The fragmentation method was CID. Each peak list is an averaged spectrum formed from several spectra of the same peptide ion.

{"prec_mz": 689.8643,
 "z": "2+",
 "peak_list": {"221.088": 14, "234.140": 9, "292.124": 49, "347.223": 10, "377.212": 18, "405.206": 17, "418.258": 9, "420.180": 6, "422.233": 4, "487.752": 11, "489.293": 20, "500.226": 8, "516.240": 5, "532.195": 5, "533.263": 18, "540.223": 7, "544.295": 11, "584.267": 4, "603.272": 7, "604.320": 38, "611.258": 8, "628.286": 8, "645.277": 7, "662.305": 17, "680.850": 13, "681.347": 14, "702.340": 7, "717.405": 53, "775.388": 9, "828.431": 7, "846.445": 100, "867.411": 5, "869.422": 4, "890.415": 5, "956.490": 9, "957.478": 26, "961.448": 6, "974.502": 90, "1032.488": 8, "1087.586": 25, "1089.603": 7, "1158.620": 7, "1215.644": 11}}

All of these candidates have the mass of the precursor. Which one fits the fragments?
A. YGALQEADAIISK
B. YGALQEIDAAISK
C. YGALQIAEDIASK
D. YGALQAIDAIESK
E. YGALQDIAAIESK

Answer: B

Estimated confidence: secure
Annotated peaks: b2 = 221.088 | y2 = 234.140 | b3 = 292.124 | y3 = 347.223 | a4 = 377.212 | b4 = 405.206 | y4 = 418.258 | y9^2 = 487.752 | y5 = 489.293 | b5-NH3 = 516.240 | b5 = 533.263 | y10^2 = 544.295 | y6 = 604.320 | b6-NH3 = 645.277 | b6 = 662.305 | prec-H2O^2 = 680.850 | prec-NH3^2 = 681.347 | y7 = 717.405 | b7 = 775.388 | y8-H2O = 828.431 | y8 = 846.445 | b8 = 890.415 | y9-H2O = 956.490 | y9-NH3 = 957.478 | b9 = 961.448 | y9 = 974.502 | b10 = 1032.488 | y10 = 1087.586 | y11 = 1158.620 | y12 = 1215.644